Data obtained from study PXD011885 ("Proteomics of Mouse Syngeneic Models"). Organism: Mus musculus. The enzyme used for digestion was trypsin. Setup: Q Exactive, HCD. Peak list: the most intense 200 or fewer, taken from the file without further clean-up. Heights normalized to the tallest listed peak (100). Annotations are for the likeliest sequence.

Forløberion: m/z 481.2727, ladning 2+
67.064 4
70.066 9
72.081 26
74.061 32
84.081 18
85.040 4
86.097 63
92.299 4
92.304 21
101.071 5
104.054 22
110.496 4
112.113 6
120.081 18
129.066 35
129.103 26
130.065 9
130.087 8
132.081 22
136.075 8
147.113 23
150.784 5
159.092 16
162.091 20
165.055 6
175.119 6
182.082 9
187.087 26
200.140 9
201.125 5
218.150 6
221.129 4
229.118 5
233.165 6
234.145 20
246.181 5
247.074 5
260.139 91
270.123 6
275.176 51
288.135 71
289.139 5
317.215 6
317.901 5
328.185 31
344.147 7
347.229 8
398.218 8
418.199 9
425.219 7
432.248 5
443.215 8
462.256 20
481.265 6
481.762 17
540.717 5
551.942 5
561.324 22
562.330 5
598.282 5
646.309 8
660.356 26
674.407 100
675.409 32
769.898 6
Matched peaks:
674.407 → y6
260.139 → a2
288.135 → b2
86.097 → imm L/I
74.061 → a1
675.409 → y6 iso1
328.185 → int. LVD
129.103 → y1-H2O
72.081 → imm V
147.113 → y1
561.324 → y5
234.145 → y2
462.256 → y4
84.081 → imm K-NH3
159.092 → imm W
347.229 → y3
130.087 → y1-NH3
270.123 → b2-H2O
562.330 → y5 iso1
289.139 → b2 iso1
201.125 → int. LS
229.118 → int. DL
Match: TWLVDLSK
How sure: firm
Alternative assignments: none
Mods: none; Precursor mass error: +2.9 ppm; Matched intensity: 58%; Bonds covered: 6 of 7; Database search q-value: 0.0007; Protein: Lymphocyte antigen 75 (Ly75, Q60767); Position in protein: 912-919; Protein's organism: Mus musculus; Neutral mass: 960.531 Da; Order not fixed by the main ion series: T1-W2